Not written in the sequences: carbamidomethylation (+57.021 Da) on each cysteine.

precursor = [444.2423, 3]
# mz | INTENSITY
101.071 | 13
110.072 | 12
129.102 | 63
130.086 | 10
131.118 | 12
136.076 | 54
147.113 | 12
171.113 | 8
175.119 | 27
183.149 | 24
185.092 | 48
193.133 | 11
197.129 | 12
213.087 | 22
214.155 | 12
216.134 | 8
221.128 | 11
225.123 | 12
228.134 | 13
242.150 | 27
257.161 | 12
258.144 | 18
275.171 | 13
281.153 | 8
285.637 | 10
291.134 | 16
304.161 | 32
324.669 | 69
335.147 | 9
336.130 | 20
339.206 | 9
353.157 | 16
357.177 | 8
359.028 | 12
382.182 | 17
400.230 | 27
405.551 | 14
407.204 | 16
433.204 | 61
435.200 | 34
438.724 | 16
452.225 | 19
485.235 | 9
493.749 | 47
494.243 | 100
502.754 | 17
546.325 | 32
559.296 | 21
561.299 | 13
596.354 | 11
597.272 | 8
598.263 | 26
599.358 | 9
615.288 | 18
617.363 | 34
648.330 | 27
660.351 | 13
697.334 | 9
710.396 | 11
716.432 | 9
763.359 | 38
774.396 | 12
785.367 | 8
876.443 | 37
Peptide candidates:
- QSHVYVATGLQK, probability 99%
Calculated monoisotopic mass: 1329.7041 Da | Precursor error: +0.7 ppm | Intensity explained: 31% | Bonds covered: 7 of 11 | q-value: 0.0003 | Species: Segatella baroniae | Residues the ladder does not order: Q1-H3, T8-L10
Peak identities:
ion	m/z
y1	147.11
y2	275.17
y5	546.33
y6	617.36
y7	716.43
b3	353.16
b4	452.23
b5	615.29
y1-H2O	129.10
y1-NH3	130.09
y2-H2O	257.16
y2-NH3	258.14
b3-H2O	335.15
b3-NH3	336.13
b4-NH3	435.20
b5-NH3	598.26
b6-NH3	697.33
a1	101.07
imm. H	110.07
imm. Y	136.08
Likely also present: DPIQLDSKEER [z=3] - y1 175.12, b2 213.09, y2 304.16, y3 433.20, y4 561.30, y5 648.33, y6 763.36, y7 876.44

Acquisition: Organism(s): Segatella baroniae B14. Sample conditions: strain: B14; material: cells; medium: M2-B. The proteins had been digested by trypsin. These are HCD spectra acquired on Q Exactive HF.